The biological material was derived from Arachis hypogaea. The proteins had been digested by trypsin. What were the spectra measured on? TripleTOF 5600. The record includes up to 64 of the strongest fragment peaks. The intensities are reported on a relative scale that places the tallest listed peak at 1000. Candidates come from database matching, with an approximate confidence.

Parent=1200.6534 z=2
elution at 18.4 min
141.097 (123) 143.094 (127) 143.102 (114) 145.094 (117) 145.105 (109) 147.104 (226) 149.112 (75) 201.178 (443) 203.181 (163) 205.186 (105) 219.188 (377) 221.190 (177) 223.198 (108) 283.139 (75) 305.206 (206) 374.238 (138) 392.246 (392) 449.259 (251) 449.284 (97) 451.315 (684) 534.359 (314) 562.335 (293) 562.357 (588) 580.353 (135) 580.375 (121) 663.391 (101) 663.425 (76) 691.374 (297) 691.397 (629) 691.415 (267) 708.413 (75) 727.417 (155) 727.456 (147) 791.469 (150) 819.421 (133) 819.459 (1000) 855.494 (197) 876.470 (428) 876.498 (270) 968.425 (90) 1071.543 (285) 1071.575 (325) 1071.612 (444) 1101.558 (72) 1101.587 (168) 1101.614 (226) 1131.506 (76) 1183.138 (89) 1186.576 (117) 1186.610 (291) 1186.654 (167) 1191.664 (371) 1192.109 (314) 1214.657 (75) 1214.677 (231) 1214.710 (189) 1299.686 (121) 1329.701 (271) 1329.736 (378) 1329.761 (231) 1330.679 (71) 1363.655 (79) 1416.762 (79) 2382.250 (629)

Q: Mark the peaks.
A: y1 = 451.315, y2 = 580.353, y3 = 727.417, y4 = 855.494, y6 = 1071.575, y7 = 1186.576, y8 = 1299.686, b1 = 392.246, b2 = 449.259, b3 = 562.357, b4 = 691.397, b5 = 819.459, b6 = 876.470, b8 = 1101.587, b9 = 1214.677, b10 = 1329.701, a3 = 534.359, precursor-NH3^2 = 1192.109, int. QGP = 283.139

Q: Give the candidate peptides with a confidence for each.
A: [iTRAQ8plex]-SGIEQGPQIDSEQFEK[iTRAQ8plex]
Assignment confidence: firm, 99%